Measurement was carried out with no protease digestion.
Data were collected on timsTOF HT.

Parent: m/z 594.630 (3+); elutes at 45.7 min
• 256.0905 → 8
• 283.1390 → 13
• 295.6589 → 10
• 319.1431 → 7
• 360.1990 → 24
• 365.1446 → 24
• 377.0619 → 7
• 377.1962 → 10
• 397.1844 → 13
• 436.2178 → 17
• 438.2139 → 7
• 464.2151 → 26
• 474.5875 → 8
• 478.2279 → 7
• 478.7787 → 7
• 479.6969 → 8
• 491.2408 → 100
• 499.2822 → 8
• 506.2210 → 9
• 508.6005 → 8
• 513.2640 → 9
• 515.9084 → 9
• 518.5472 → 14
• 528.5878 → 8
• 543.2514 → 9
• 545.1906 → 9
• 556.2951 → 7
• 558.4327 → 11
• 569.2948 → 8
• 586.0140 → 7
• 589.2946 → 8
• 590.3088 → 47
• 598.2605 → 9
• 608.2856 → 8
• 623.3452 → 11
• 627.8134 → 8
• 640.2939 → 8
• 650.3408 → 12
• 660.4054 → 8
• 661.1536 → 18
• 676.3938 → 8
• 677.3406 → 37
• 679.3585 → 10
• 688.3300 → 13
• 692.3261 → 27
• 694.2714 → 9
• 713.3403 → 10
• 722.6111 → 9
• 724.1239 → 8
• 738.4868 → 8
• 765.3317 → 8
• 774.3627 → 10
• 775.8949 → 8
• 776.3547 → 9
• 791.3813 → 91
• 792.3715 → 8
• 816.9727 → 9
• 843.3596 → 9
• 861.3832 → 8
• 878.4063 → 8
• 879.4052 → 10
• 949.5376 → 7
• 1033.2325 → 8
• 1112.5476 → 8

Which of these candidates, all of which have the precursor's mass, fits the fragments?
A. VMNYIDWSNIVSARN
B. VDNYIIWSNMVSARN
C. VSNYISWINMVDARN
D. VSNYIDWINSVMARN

D fits best.

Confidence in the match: 0.99
Ion assignments:
- 360.20: y3 +ARN
- 491.24: y4 +M
- 590.31: y5 +V
- 295.66: y5 2+
- 677.34: y6 +S
- 791.38: y7 +N
- 464.22: b4
- 692.33: b6 +ID
- 878.41: b7 +W
- 774.36: y7-NH3
- 283.14: b3-H2O
- 861.38: b7-NH3
- 436.22: a4
- 365.14: int. SNY
- 478.23: int. SNYI